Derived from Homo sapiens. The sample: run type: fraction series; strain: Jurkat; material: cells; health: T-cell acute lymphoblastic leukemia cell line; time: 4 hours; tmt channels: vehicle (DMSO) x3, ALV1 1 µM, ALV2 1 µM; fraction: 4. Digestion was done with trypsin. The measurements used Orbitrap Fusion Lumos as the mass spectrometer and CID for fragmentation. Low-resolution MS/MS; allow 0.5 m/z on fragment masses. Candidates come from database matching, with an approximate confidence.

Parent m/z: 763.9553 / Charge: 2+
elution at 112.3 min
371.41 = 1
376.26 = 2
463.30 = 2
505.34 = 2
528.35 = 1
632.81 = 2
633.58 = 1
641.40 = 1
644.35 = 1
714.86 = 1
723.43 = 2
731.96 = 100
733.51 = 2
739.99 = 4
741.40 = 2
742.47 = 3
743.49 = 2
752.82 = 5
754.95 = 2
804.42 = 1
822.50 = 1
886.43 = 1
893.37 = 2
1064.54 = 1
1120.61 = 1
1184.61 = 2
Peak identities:
376.26	y1
463.30	y2
641.40	b4
754.95	precursor-H2O++
804.42	b5
1064.54	b7
Possible sequences:
1) [TMT6plex]-IGQLYM[Oxidation]ISK[TMT6plex]	90%
Formula: C64[13C]8H121N13[15N]2O18S
Monoisotopic mass: 1525.8944 Da
Explained intensity: 6%
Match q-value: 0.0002
From protein: Cytoplasmic phosphatidylinositol transfer protein 1 (PITPNC1, Q9UKF7)
Residues: 19-27
Organism: Homo sapiens